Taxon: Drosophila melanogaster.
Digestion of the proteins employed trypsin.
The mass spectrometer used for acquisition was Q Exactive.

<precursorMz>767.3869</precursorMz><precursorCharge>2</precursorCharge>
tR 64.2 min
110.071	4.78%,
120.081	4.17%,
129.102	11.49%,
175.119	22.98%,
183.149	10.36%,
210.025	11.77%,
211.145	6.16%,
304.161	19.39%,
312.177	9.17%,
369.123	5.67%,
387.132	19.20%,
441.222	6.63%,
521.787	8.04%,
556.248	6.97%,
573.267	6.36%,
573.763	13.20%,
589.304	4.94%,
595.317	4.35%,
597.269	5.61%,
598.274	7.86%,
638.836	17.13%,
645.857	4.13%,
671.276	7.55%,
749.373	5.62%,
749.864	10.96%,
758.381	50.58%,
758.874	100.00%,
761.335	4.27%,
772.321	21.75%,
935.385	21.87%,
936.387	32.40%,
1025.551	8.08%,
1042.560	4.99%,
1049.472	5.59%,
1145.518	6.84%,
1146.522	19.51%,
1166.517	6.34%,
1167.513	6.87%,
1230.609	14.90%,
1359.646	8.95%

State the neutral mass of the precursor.
Using (m/z − 1.00728) × 2, the mass is 1532.759 Da.

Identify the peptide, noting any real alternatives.
QESFPKVEREER (99%)

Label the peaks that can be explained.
{"120.081": "immonium F", "175.119": "y1", "304.161": "y2", "521.787": "y8²⁺", "589.304": "y4", "595.317": "y9²⁺", "638.836": "y10²⁺", "758.381": "precursor-H2O²⁺", "758.874": "precursor-NH3²⁺", "1042.560": "y8", "1230.609": "b10", "1359.646": "b11"}

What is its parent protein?
IP13321p (Dmel\CG15784, Q9W4C1), residues 512 to 523.

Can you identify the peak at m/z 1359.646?
Ion: b11. m/z: 1359.646. Corresponds to the first 11 residues (QESFPKVEREE), charge 1+.